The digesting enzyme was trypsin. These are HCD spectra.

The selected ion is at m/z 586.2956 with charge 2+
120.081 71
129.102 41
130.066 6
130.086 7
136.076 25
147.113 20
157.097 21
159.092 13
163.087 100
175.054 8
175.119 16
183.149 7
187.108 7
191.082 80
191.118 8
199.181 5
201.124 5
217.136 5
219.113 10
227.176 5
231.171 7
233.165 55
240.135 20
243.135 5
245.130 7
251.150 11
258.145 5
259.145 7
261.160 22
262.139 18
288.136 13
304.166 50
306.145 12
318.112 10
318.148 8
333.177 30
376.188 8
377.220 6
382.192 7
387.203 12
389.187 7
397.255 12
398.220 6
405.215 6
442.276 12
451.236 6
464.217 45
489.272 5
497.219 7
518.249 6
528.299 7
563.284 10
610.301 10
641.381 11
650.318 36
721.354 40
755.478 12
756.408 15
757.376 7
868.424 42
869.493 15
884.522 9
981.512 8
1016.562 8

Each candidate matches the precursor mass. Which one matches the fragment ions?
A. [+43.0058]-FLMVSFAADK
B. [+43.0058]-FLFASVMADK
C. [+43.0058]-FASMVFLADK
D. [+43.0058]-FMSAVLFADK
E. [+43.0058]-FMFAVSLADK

B, sequence [+43.0058]-FLFASVMADK.

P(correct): 99%
Identified fragments:
147.113  y1
262.139  y2
333.177  y3
464.217  y4
563.284  y5
650.318  y6
721.354  y7
868.424  y8
981.512  y9
191.082  b1
304.166  b2
451.236  b3
129.102  y1-H2O
130.086  y1-NH3
163.087  a1
187.108  internal SV
191.118  internal FA-CO
219.113  internal FA
233.165  internal LF-CO
240.135  internal ASV-H2O
258.145  internal ASV
261.160  internal LF
288.136  internal FAS-H2O
306.145  internal FAS
318.112  internal MAD
318.148  internal SVM
389.187  internal ASVM
405.215  internal FASV
120.081  imm. F